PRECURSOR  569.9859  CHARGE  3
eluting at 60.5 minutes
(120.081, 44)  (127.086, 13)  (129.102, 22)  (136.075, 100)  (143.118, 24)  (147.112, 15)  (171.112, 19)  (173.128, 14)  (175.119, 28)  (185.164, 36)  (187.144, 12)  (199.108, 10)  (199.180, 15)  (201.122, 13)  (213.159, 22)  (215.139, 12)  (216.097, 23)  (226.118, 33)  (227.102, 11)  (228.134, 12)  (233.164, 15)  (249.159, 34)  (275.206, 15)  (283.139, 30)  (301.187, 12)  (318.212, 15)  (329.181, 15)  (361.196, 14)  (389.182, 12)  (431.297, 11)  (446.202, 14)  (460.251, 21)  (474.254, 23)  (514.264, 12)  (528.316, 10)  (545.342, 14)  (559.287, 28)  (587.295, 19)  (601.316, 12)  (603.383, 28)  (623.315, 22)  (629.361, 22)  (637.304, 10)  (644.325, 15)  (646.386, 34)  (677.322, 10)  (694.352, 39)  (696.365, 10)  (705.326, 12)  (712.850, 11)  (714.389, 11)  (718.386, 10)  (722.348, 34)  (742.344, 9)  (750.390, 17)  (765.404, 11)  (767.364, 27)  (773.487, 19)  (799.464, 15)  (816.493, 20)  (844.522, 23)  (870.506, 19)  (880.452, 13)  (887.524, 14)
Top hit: YLGPQYVAGITNLK[Carbamyl]K (probable)
Modified residues: carbamylation on K14; Molecular formula: C79H126N20O22; Calculated monoisotopic mass: 1706.9356 Da; Share of listed intensity explained: 44%; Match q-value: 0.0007; Source protein: Lactotransferrin (LTF, P02788); Species: Homo sapiens; Measured neutral mass: 1706.936 Da; Order not shown by the fragments: Y1-Q5, G9-I10
Annotation: [(147.112, "y1"), (318.212, "y2"), (431.297, "y3"), (545.342, "y4"), (646.386, "y5"), (816.493, "y7"), (887.524, "y8"), (559.287, "b5"), (722.348, "b6"), (129.102, "y1-H2O"), (301.187, "y2-NH3"), (528.316, "y4-NH3"), (629.361, "y5-NH3"), (799.464, "y7-NH3"), (870.506, "y8-NH3"), (705.326, "b6-NH3"), (249.159, "a2"), (694.352, "a6"), (228.134, "internal VAG"), (283.139, "internal GPQ"), (329.181, "internal ITN"), (389.182, "internal PQY"), (446.202, "internal GPQY"), (136.075, "imm Y")]

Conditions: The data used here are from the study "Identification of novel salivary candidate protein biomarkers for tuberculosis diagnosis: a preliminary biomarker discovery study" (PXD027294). Sampled organism(s): Homo sapiens. Recorded for this sample: material: saliva. The protease used was trypsin. The fragmentation method was HCD, and the measurements were made on Q Exactive.